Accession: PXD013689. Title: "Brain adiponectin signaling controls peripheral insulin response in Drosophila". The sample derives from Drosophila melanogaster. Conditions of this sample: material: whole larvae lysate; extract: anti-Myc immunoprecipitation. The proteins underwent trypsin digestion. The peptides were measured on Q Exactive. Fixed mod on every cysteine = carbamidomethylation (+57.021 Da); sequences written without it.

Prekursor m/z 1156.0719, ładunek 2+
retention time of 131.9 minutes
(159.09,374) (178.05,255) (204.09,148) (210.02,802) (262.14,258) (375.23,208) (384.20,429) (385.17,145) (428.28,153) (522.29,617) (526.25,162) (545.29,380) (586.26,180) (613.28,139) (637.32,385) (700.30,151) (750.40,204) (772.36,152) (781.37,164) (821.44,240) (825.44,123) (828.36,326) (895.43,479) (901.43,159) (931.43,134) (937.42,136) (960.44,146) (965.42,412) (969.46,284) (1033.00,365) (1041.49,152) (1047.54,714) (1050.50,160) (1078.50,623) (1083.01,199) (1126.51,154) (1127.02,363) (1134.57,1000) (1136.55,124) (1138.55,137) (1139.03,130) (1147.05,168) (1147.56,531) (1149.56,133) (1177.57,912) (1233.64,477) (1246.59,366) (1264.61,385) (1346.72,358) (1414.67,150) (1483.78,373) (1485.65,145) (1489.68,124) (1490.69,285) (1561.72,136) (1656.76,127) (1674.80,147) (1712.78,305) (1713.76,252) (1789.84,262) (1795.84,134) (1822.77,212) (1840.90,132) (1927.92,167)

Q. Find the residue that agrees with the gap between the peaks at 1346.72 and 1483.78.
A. A residue mass of 137.06, that of histidine (H), matches the observed gap of 137.06.

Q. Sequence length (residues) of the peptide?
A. The peptide is 20 residues long.

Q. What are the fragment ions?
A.
  262.14 y2 +DK
  375.23 y3 +L
  522.29 y4 +F
  637.32 y5 +D
  750.40 y6 +L
  821.44 y7 +A
  1047.54 y9 +PE
  1134.57 y10 +S
  1233.64 y11 +V
  1346.72 y12 +L
  1483.78 y13 +H
  1840.90 y16 +DNQ
  1927.92 y17 +S
  1033.00 y18(2+) +H
  384.20 b3 +FVH
  586.26 b5 +SD
  700.30 b6 +N
  828.36 b7 +Q
  965.42 b8 +H
  1078.50 b9 +L
  1177.57 b10 +V
  1264.61 b11 +S
  1490.69 b13 +PE
  1561.72 b14 +A
  781.37 b14(2+)
  1789.84 b16 +LD
  895.43 b16(2+)
  1083.01 b19(2+) +FLD
  1246.59 b11-H2O
  772.36 b14-H2O(2+)
  960.44 b17-NH3(2+)
  937.42 a8
  1050.50 a9
  1147.56 prec-NH3(2+)
  385.17 internal SPEA
  526.25 internal PEALD

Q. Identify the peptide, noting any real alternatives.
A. FVHSDNQHLVSPEALDFLDK
ID confidence: 99%